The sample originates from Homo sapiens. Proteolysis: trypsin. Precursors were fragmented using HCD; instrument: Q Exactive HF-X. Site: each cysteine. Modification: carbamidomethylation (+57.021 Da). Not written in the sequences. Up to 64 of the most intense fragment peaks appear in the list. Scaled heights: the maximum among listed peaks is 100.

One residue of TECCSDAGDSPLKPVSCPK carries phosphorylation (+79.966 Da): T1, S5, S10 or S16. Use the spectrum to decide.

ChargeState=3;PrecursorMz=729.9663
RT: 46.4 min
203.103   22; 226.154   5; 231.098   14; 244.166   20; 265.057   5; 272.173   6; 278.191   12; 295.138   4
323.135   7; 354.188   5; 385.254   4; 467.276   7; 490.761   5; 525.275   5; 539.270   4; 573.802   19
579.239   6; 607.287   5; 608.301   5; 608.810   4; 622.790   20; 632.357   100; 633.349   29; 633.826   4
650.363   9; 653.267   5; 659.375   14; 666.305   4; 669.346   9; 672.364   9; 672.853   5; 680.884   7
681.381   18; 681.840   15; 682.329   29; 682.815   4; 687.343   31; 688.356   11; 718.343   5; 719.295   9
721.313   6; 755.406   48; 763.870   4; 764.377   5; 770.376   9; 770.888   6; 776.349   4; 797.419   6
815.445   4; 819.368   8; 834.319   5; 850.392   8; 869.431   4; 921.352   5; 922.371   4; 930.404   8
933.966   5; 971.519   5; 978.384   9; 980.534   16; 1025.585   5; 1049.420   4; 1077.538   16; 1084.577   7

S10, not S5, is consistent with y12²⁺ at 682.815 and y13²⁺ at 718.343. It is S10, and not S16, that fits y6 at 687.343, y7 at 815.445 and y9 at 1025.585. S10 fits b2 at 231.098, y13²⁺ at 718.343 and y15²⁺ at 819.368; the alternative, T1, fails to. Site: S10. Peptide: TECCSDAGDS[+79.9663]PLKPVSCPK.

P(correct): 99%
Peak labels:
y6 687.343
a2 203.103
y2 244.166
b2 231.098
y15-H3PO4²⁺ 770.376
y6-H2O 669.346
y15²⁺ 819.368
y16-H3PO4²⁺ 850.392
y17-H3PO4²⁺ 930.404
y13²⁺ 718.343
y9 1025.585
y2-H2O 226.154
y17³⁺ 653.267
y12-H3PO4²⁺ 633.826
y12²⁺ 682.815
y7 815.445